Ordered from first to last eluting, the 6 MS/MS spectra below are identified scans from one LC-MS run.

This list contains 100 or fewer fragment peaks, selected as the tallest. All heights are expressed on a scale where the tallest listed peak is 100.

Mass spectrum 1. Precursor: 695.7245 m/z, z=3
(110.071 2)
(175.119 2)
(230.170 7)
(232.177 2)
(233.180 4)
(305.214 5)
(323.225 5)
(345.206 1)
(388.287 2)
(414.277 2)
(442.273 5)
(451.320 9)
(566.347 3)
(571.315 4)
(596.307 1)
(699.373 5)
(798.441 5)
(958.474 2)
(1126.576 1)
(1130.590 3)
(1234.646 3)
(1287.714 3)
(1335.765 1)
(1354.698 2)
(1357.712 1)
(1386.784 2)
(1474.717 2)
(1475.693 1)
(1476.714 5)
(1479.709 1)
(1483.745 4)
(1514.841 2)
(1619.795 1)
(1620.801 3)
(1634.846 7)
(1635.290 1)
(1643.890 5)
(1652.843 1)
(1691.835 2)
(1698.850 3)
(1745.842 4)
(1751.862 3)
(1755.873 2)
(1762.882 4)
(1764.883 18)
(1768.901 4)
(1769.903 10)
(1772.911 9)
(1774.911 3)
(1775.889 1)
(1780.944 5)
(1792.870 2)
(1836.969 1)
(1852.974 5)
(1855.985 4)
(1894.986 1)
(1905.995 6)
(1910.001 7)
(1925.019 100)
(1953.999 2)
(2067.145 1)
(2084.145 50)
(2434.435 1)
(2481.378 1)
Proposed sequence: (tmtpro)-HEQVC(cam)K(tmtpro)EDK(tmtpro), 99%
Formula: C71[13C]21H152N18[15N]6O27S; Mass error: +0.5 ppm; Cleavages seen: 7 of 8; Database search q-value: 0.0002; From protein: Lysosome-associated membrane glycoprotein 2 (Lamp2, P17046); Residues the ladder does not order: K6-E7
Identified fragments: 451.320 -> y1 +K(tmtpro), 566.347 -> y2 +D, 1287.714 -> y5 +C(cam)K(tmtpro)E, 1386.784 -> y6 +V, 1514.841 -> y7 +Q, 1643.890 -> y8 +E, 442.273 -> b1 +(tmtpro)-H, 571.315 -> b2 +E, 699.373 -> b3 +Q, 798.441 -> b4 +V, 958.474 -> b5 +C(cam), 1634.846 -> b8 +K(tmtpro)ED, 414.277 -> a1, 110.071 -> immonium H, 305.214 -> whole tag

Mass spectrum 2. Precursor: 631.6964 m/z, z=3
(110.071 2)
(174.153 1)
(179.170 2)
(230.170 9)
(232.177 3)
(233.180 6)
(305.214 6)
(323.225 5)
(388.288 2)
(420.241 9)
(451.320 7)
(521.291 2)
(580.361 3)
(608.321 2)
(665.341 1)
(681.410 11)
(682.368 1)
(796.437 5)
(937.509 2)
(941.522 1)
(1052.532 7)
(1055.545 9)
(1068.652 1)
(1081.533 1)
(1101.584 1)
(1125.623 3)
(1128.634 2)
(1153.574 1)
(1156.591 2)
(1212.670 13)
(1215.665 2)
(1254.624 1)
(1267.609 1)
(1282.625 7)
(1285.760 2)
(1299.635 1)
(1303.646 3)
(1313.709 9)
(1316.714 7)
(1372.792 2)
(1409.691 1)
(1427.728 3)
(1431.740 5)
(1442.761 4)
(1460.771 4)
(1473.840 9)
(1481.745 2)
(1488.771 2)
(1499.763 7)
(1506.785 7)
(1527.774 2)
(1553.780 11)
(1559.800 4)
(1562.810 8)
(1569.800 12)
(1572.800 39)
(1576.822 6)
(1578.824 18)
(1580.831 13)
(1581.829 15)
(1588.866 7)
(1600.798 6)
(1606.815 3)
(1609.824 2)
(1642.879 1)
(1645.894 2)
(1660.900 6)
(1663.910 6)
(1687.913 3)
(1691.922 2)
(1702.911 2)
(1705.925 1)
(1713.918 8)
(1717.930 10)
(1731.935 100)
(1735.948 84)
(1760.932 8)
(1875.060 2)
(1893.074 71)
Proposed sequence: (tmtpro)-DTSGK(tmtpro)DTEK(tmtpro), 90%
Formula: C62[13C]21H140N14[15N]6O28; Mass error: +0.1 ppm; Cleavages seen: 8 of 8; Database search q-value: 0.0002; From protein: Trafficking protein particle complex subunit 8 (Trappc8, F1M9W9); Residues the ladder does not order: none
Identified fragments: 451.320 -> y1 +K(tmtpro), 580.361 -> y2 +E, 681.410 -> y3 +T, 796.437 -> y4 +D, 1285.760 -> y6 +GK(tmtpro), 1372.792 -> y7 +S, 1473.840 -> y8 +T, 420.241 -> b1 +(tmtpro)-D, 521.291 -> b2 +T, 608.321 -> b3 +S, 665.341 -> b4 +G, 1212.670 -> b6 +K(tmtpro)D, 1313.709 -> b7 +T, 1442.761 -> b8 +E, 1893.074 -> precursor, 305.214 -> whole tag

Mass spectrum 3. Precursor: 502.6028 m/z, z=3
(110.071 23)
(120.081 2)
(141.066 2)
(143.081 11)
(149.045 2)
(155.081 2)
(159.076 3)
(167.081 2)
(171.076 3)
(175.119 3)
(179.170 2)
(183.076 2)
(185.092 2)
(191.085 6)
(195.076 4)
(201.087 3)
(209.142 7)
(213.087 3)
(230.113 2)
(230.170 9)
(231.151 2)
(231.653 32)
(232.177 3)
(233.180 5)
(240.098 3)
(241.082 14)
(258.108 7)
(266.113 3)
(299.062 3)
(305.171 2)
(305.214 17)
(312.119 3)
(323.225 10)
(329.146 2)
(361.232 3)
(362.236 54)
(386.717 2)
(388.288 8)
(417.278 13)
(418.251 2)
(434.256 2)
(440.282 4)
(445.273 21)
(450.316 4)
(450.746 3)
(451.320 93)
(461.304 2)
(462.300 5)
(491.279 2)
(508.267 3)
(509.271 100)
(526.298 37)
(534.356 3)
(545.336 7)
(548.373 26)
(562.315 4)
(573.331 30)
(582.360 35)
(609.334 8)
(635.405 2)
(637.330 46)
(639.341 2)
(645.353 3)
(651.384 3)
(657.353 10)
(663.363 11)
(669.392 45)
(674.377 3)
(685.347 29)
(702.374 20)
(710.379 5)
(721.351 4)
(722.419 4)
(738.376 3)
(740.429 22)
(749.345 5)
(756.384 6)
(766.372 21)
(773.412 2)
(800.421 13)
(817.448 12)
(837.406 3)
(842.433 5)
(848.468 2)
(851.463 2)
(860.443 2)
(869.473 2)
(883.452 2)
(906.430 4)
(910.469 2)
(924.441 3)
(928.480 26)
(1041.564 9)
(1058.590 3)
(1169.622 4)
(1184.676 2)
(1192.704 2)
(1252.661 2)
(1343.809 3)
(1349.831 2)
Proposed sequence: (tmtpro)-GM(ox)QEASMK(tmtpro), 99%
Formula: C50[13C]14H110N12[15N]4O20S2; Mass error: -0.6 ppm; Cleavages seen: 7 of 7; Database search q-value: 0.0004; From protein: Amphiphysin (Amph, O08838); Residues the ladder does not order: none
Identified fragments: 451.320 -> y1 +K(tmtpro), 582.360 -> y2 +M, 669.392 -> y3 +S, 740.429 -> y4 +A, 869.473 -> y5 +E, 362.236 -> b1 +(tmtpro)-G, 509.271 -> b2 +M(ox), 637.330 -> b3 +Q, 766.372 -> b4 +E, 837.406 -> b5 +A, 924.441 -> b6 +S, 651.384 -> y3-H2O, 722.419 -> y4-H2O, 851.463 -> y5-H2O, 445.273 -> b2-CH4SO, 573.331 -> b3-CH4SO, 702.374 -> b4-CH4SO, 749.345 -> b4-NH3, 773.412 -> b5-CH4SO, 860.443 -> b6-CH4SO, 906.430 -> b6-H2O, 609.334 -> a3, 738.376 -> a4, 141.066 -> internal AS-H2O, 159.076 -> internal AS, 183.076 -> internal EA-H2O, 201.087 -> internal EA, 230.113 -> internal QE-CO, 240.098 -> internal QE-H2O, 258.108 -> internal QE, 329.146 -> internal QEA, 305.214 -> whole tag

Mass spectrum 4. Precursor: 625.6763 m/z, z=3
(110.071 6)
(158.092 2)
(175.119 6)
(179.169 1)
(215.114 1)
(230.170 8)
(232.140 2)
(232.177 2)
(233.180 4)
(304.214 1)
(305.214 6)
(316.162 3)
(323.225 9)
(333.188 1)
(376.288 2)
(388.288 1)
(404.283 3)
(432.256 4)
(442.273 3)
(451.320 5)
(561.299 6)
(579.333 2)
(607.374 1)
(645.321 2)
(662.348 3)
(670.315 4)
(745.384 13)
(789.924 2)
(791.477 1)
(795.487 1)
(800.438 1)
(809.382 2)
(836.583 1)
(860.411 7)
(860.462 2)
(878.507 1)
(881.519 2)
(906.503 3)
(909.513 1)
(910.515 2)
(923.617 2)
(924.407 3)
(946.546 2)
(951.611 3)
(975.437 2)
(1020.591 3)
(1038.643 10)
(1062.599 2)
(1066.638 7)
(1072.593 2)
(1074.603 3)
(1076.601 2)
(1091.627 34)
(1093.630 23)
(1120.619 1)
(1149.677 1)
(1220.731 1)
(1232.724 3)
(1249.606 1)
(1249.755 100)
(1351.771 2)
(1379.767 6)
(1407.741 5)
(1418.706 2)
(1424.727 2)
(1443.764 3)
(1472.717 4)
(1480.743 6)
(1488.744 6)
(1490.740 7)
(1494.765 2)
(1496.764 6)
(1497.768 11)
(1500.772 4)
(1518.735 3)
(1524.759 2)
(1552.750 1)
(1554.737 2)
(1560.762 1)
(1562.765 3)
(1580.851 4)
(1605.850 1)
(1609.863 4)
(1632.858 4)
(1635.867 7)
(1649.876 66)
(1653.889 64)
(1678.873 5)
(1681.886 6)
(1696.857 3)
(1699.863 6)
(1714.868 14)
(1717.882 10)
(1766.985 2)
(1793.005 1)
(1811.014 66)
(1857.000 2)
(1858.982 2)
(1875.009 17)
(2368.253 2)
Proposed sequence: (tmtpro)-VK(tmtpro)DDM(ox)TEVTGR, 90%
Formula: C66[13C]14H137N17[15N]4O27S; Mass error: +0.3 ppm; Cleavages seen: 10 of 10; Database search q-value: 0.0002; From protein: Protein argonaute-1 (Ago1, A0A8I5Y871); Residues the ladder does not order: none
Identified fragments: 175.119 -> y1 +R, 232.140 -> y2 +G, 333.188 -> y3 +T, 432.256 -> y4 +V, 561.299 -> y5 +E, 662.348 -> y6 +T, 809.382 -> y7 +M(ox), 924.407 -> y8 +D, 404.283 -> b1 +(tmtpro)-V, 836.583 -> b2 +K(tmtpro), 951.611 -> b3 +D, 1066.638 -> b4 +D, 1443.764 -> b7 +M(ox)TE, 158.092 -> y1-NH3, 215.114 -> y2-NH3, 316.162 -> y3-NH3, 645.321 -> y6-NH3, 745.384 -> y7-CH4SO, 860.411 -> y8-CH4SO, 975.437 -> y9-CH4SO, 1407.741 -> y10-CH4SO, 1149.677 -> b5-CH4SO, 1379.767 -> b7-CH4SO, 376.288 -> a1, 923.617 -> a3, 1038.643 -> a4, 1875.009 -> precursor, 305.214 -> whole tag

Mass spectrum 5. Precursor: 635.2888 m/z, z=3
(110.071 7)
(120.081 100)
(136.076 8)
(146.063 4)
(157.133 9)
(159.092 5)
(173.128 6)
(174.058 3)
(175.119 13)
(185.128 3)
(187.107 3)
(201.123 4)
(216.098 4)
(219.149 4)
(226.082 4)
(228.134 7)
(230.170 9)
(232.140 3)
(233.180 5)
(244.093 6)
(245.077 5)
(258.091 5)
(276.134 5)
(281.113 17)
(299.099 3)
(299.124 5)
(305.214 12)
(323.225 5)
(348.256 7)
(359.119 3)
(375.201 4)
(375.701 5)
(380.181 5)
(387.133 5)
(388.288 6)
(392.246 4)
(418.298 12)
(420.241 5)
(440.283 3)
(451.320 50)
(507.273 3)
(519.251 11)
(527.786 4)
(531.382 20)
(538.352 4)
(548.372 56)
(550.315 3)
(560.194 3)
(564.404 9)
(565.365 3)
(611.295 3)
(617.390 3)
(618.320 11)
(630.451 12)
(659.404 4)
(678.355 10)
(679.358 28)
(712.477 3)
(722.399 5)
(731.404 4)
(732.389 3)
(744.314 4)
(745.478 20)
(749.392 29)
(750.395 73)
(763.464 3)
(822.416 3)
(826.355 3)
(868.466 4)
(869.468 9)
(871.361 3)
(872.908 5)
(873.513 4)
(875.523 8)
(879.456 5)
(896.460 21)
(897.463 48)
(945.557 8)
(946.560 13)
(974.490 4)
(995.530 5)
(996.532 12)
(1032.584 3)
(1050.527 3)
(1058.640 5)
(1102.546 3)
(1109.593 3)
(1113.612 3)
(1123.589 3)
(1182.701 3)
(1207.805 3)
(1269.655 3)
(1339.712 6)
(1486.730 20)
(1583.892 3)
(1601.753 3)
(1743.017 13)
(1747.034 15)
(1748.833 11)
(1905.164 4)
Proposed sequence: (ac)-MEPC(cam)ELQNELVSAEGR, 90%
Formula: C77H126N22O30S2; Mass error: -0.3 ppm; Cleavages seen: 9 of 15; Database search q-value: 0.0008; Residues the ladder does not order: P3-L6, N8-E9, S12-E14
Identified fragments: 175.119 -> y1 +R, 232.140 -> y2 +G, 519.251 -> y5 +SAE, 618.320 -> y6 +V, 731.404 -> y7 +L, 974.490 -> y9 +NE, 1102.546 -> y10 +Q, 1601.753 -> y14, 174.058 -> b1 +(ac)-M, 146.063 -> a1

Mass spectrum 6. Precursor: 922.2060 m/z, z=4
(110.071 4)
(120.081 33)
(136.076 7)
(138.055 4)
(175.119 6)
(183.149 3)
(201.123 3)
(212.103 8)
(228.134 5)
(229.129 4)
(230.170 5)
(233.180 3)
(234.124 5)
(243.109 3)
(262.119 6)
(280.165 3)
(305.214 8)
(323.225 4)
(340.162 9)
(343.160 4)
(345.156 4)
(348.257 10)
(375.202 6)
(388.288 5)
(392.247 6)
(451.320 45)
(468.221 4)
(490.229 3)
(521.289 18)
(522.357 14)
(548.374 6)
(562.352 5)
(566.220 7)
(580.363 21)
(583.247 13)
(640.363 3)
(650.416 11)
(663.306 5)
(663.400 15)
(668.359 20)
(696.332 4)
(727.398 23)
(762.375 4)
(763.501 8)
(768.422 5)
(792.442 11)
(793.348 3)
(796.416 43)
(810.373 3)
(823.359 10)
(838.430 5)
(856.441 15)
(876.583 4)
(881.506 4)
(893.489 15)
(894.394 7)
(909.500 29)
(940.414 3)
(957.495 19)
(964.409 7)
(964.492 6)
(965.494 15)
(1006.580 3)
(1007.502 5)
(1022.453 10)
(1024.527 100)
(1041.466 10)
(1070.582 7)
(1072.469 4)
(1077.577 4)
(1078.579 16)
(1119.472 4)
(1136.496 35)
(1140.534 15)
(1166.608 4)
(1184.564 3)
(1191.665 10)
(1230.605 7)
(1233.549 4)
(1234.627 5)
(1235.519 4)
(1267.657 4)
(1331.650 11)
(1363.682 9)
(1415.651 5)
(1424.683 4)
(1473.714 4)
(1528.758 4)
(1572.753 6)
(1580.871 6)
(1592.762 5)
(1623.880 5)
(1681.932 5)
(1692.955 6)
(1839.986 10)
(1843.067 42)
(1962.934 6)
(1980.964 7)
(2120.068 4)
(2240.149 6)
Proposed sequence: (tmtpro)-SEFQIDPNQQDINFINFTC(cam)LTEM(ox)EK(tmtpro), 99%
Formula: C149[13C]14H251N35[15N]4O53S2; Mass error: +0.3 ppm; Cleavages seen: 17 of 24; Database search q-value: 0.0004; Residues the ladder does not order: P7-Q9, Q10-F14, N16-F17
Identified fragments: 451.320 -> y1 +K(tmtpro), 580.363 -> y2 +E, 727.398 -> y3 +M(ox), 856.441 -> y4 +E, 957.495 -> y5 +T, 1070.582 -> y6 +L, 1230.605 -> y7 +C(cam), 1331.650 -> y8 +T, 1592.762 -> y10 +NF, 392.247 -> b1 +(tmtpro)-S, 521.289 -> b2 +E, 668.359 -> b3 +F, 796.416 -> b4 +Q, 909.500 -> b5 +I, 1024.527 -> b6 +D, 1363.682 -> b9 +PNQ, 1980.964 -> b14, 562.352 -> y2-H2O, 663.400 -> y3-CH4SO, 792.442 -> y4-CH4SO, 838.430 -> y4-H2O, 893.489 -> y5-CH4SO, 1006.580 -> y6-CH4SO, 1166.608 -> y7-CH4SO, 1267.657 -> y8-CH4SO, 1528.758 -> y10-CH4SO, 1007.502 -> b6-NH3, 640.363 -> a3, 768.422 -> a4, 881.506 -> a5, 212.103 -> internal PN, 228.134 -> internal IN, 234.124 -> internal NF-CO, 243.109 -> internal NQ, 262.119 -> internal NF, 340.162 -> internal PNQ, 343.160 -> internal DIN, 375.202 -> internal INF, 468.221 -> internal PNQQ, 490.229 -> internal DINF, 583.247 -> internal PNQQD, 696.332 -> internal PNQQDI, 120.081 -> immonium F, 305.214 -> whole tag

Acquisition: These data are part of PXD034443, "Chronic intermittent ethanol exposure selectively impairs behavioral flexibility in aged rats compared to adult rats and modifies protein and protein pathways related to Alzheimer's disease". Source species: Rattus norvegicus. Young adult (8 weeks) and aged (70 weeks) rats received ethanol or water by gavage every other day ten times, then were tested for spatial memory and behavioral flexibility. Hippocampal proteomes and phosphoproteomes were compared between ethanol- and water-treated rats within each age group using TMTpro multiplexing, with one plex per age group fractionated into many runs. Sample conditions: material: hippocampus; time: aged (70 weeks old at start); tmt mix: ethanol gavage and water gavage rats; fraction: 23. The digestion used trypsin. The mass spectrometer used for acquisition was Q Exactive HF.